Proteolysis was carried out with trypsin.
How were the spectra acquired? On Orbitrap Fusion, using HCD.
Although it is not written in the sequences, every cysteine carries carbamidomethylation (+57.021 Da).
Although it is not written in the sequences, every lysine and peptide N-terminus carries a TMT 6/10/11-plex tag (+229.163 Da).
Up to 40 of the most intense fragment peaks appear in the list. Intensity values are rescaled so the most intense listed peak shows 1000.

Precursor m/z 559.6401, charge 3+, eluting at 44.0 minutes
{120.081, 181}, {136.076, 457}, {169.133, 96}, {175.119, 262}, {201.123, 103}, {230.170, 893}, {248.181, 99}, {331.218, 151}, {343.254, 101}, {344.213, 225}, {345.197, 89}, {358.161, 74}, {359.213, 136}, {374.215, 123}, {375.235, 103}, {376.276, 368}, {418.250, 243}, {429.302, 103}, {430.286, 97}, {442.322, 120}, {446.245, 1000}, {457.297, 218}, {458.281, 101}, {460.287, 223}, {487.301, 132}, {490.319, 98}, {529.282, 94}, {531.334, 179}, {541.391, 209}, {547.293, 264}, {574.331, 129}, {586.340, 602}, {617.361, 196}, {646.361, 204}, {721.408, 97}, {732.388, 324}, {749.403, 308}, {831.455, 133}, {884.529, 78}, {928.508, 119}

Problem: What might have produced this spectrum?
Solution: NIEYPVDLEISR
Confidence: secure
Alternative assignments: none in contention

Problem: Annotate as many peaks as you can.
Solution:
136.076: Imm-Y
175.119: y1
230.170: whole tag
344.213: b1
358.161: DLE internal
375.235: y3
429.302: a2
457.297: b2
586.340: b3
617.361: y5
721.408: a4
732.388: y6
749.403: b4
831.455: y7
928.508: y8